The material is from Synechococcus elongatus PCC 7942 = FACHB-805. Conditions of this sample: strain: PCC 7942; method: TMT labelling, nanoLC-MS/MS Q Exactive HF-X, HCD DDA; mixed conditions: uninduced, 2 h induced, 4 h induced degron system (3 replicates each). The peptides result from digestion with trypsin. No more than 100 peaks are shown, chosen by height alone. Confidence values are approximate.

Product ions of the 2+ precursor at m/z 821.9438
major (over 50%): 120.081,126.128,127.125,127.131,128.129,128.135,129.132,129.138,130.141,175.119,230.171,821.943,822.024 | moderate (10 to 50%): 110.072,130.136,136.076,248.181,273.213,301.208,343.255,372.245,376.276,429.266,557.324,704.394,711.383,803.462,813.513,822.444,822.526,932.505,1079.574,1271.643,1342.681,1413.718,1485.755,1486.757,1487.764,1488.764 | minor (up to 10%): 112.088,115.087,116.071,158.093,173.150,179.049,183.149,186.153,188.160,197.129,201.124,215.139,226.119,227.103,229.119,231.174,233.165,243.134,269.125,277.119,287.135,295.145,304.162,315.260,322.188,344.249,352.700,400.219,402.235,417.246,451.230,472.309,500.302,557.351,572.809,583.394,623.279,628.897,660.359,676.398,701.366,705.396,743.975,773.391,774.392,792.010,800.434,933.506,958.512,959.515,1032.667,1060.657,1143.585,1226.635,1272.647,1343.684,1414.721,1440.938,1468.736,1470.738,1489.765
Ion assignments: 175.119 -> y1 +R, 304.162 -> y2 +E, 417.246 -> y3 +L, 711.383 -> y5 +FF, 1143.585 -> y9, 1271.643 -> y11 +GA, 1342.681 -> y12 +A, 301.208 -> b1 +(tmt)-A, 372.245 -> b2 +A, 429.266 -> b3 +G, 500.302 -> b4 +A, 557.324 -> b5 +G, 704.394 -> b6 +F, 803.462 -> b7 +V, 932.505 -> b8 +E, 1079.574 -> b9 +F, 1226.635 -> b10 +F, 158.093 -> y1-NH3, 287.135 -> y2-NH3, 400.219 -> y3-NH3, 273.213 -> a1, 344.249 -> a2, 472.309 -> a4, 676.398 -> a6, 821.943 -> parent^2, 201.124 -> internal VE-CO, 215.139 -> internal LE-CO, 229.119 -> internal VE, 243.134 -> internal LE, 277.119 -> internal EF, 295.145 -> internal FF, 112.088 -> imm. R-NH3, 120.081 -> imm. F, 230.171 -> cleaved tag, 126.128 -> reporter, 127.125 -> reporter, 127.131 -> reporter, 128.129 -> reporter, 128.135 -> reporter, 129.132 -> reporter, 129.138 -> reporter, 130.136 -> reporter, 130.141 -> reporter, 231.174 -> cleaved tag 13C, 705.396 -> b6 13C, 822.444 -> parent^2 13C, 933.506 -> b8 13C, 1272.647 -> y11 13C, 1343.684 -> y12 13C
What it could be:
#1 (tmt)-AAGAGFVEFFLER (confidence 99%)
Modifications: a TMT 6/10/11-plex tag on the N-terminus
Molecular formula: C75[13C]4H116N17[15N]O20
Precursor error: +0.8 ppm
Intensity explained: 69%
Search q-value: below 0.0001